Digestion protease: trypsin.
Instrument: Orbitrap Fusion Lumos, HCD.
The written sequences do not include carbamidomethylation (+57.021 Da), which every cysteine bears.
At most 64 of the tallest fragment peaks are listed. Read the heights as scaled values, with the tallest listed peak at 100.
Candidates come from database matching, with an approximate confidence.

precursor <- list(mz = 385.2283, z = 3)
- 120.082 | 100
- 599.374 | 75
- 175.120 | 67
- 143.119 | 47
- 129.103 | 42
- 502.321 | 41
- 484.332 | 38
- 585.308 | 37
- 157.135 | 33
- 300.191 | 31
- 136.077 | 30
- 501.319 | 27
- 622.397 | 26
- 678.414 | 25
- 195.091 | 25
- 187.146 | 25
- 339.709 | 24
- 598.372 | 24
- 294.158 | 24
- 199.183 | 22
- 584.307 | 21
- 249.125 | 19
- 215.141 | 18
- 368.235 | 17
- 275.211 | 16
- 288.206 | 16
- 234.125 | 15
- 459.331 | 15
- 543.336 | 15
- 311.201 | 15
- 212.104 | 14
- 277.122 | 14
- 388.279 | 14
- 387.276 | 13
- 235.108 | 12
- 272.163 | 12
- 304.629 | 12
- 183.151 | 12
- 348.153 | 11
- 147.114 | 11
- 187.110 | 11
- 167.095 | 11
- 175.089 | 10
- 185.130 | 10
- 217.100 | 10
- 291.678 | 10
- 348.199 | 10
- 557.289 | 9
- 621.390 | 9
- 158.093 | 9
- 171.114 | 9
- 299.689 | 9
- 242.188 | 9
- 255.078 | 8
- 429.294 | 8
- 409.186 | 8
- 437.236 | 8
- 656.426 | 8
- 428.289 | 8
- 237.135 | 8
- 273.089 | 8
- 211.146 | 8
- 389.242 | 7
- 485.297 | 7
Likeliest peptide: FEAAIYALKK [0.99]
Monoisotopic mass: 1152.6543 Da
Bonds covered: 6 of 9
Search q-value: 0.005
Neutral mass: 1152.663 Da
Fragment ions:
- 120.082 | 100 imm. F
- 599.374 | 75 ?
- 175.120 | 67 ?
- 143.119 | 47 ?
- 129.103 | 42 y1-H2O
- 502.321 | 41 ?
- 484.332 | 38 ?
- 585.308 | 37 ?
- 157.135 | 33 ?
- 300.191 | 31 ?
- 136.077 | 30 imm. Y
- 501.319 | 27 ?
- 622.397 | 26 y5
- 678.414 | 25 ?
- 195.091 | 25 ?
- 187.146 | 25 ?
- 339.709 | 24 ?
- 598.372 | 24 ?
- 294.158 | 24 ?
- 199.183 | 22 ?
- 584.307 | 21 ?
- 249.125 | 19 a2
- 215.141 | 18 ?
- 368.235 | 17 ?
- 275.211 | 16 y2
- 288.206 | 16 ?
- 234.125 | 15 ?
- 459.331 | 15 y4
- 543.336 | 15 ?
- 311.201 | 15 ?
- 212.104 | 14 ?
- 277.122 | 14 b2
- 388.279 | 14 ?
- 387.276 | 13 ?
- 235.108 | 12 ?
- 272.163 | 12 ?
- 304.629 | 12 ?
- 183.151 | 12 ?
- 348.153 | 11 b3
- 147.114 | 11 y1
- 187.110 | 11 ?
- 167.095 | 11 ?
- 175.089 | 10 ?
- 185.130 | 10 ?
- 217.100 | 10 ?
- 291.678 | 10 ?
- 348.199 | 10 ?
- 557.289 | 9 ?
- 621.390 | 9 ?
- 158.093 | 9 ?
- 171.114 | 9 ?
- 299.689 | 9 ?
- 242.188 | 9 ?
- 255.078 | 8 ?
- 429.294 | 8 ?
- 409.186 | 8 ?
- 437.236 | 8 ?
- 656.426 | 8 ?
- 428.289 | 8 ?
- 237.135 | 8 ?
- 273.089 | 8 ?
- 211.146 | 8 ?
- 389.242 | 7 ?
- 485.297 | 7 ?